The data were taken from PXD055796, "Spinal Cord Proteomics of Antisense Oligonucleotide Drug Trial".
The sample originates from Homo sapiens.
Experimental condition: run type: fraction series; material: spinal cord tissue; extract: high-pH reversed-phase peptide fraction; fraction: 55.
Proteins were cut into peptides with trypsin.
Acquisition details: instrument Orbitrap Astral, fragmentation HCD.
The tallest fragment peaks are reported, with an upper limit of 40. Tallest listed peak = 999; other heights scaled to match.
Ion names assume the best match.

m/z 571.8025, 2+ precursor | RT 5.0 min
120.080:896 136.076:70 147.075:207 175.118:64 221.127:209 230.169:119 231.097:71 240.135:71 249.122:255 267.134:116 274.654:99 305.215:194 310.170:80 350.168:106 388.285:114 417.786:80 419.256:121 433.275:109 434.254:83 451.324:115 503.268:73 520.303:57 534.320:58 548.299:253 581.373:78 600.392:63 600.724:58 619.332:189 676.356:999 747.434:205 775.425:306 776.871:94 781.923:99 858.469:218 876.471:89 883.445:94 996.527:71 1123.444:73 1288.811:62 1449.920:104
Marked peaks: 267.13: y2; 419.26: b1; 548.30: b2; 619.33: b3; 676.36: b4; 775.43: b5; 876.47: b6; 249.12: y2-H2O; 350.17: y3-H2O; 858.47: b6-H2O; 520.30: a2; 747.43: a5; 120.08: imm(F); 305.22: cleaved tag
Likeliest peptide: [TMTpro]-NEAGVTFT (almost certain)
Modified residues: a TMTpro tag on the N-terminus
Formula: C44[13C]7H80N10[15N]2O17
Bonds covered: 6 of 7
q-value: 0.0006
Observed mass: 1141.590 Da
Termini: one end was not made by the enzyme
Order not shown by the fragments: F7-T8